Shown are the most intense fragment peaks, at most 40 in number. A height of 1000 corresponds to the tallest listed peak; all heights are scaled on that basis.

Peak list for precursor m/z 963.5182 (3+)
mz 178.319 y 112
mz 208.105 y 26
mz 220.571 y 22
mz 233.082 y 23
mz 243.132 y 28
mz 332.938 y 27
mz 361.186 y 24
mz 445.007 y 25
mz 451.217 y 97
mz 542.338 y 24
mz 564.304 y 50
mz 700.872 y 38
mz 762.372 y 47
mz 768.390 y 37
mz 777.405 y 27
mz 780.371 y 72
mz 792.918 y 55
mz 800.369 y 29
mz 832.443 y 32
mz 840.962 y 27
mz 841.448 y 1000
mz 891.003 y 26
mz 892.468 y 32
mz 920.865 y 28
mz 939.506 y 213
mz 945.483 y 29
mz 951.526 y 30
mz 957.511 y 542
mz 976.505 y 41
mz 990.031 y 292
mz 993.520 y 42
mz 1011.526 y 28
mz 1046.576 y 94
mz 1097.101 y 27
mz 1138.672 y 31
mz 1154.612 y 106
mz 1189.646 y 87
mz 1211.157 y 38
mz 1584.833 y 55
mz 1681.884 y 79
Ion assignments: 700.872 = y_13^2; 1584.833 = y_15 +PS; 792.918 = y_15^2; 1681.884 = y_16 +P; 841.448 = y_16^2; 939.506 = y_18^2 +PV; 990.031 = y_19^2 +T; 1046.576 = y_20^2 +I; 1097.101 = y_21^2 +T; 1154.612 = y_22^2 +D; 1211.157 = y_23^2 +L; 1011.526 = b_9; 832.443 = y_16-H2O^2; 208.105 = b_2-H2O; 451.217 = b_4-NH3; 564.304 = b_5-NH3; 780.371 = b_7-NH3; 892.468 = b_8-H2O; 993.520 = b_9-H2O; 1189.646 = b_11-H2O; 957.511 = precursor-H2O^3; 243.132 = internal-IE
ID: QPIELDTITPVPPSPAYSRPSTPPSLK - 90%
PTMs: none; Molecular formula: C131H210N32O41; Precursor mass error: -0.1 ppm; Bond coverage: 9 of 26; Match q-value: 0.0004

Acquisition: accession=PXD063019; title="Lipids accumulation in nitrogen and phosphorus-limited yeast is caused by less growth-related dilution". Organisms in this study: Yarrowia lipolytica and Rhodotorula toruloides. Sample conditions: strain: IFO0880; material: cells; method: label-free data-dependent acquisition, Orbitrap Fusion Lumos. Protease for the digest: trypsin. The fragmentation method was HCD.